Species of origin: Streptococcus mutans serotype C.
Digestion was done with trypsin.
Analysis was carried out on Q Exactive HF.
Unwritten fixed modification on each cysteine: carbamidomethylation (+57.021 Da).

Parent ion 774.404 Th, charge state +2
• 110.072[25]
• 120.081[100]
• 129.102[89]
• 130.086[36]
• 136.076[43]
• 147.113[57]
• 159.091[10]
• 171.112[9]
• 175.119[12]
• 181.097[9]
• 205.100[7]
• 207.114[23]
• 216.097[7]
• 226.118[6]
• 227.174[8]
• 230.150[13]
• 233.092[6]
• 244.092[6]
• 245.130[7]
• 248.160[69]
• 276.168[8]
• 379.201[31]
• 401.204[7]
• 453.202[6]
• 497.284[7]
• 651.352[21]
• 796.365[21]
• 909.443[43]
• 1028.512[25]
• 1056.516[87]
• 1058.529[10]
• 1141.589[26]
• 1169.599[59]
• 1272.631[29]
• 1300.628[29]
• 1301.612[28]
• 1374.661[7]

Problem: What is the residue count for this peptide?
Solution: It contains 12 residues.

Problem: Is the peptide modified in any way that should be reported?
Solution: No, nothing to report.

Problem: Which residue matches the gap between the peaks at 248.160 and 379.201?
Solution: Spacing 131.041 -> methionine (M), residue mass 131.040.

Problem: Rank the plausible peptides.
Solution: FTDRFELFIMTK, strong

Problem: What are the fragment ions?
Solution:
- 120.081: imm F
- 129.102: y1-H2O
- 130.086: y1-NH3
- 147.113: y1
- 230.150: y2-H2O
- 245.130: int. IM
- 248.160: y2
- 379.201: y3
- 796.365: b6
- 909.443: b7
- 1028.512: a8
- 1056.516: b8
- 1169.599: b9
- 1300.628: b10

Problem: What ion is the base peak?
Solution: That's imm F at m/z 120.081, in other words the immonium ion of phenylalanine.

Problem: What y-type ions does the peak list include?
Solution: y1, y2 and y3.

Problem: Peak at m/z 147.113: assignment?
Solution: m/z 147.113 is y1: the last residue (K), charge 1+.

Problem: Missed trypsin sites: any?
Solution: 1 altogether: after R4.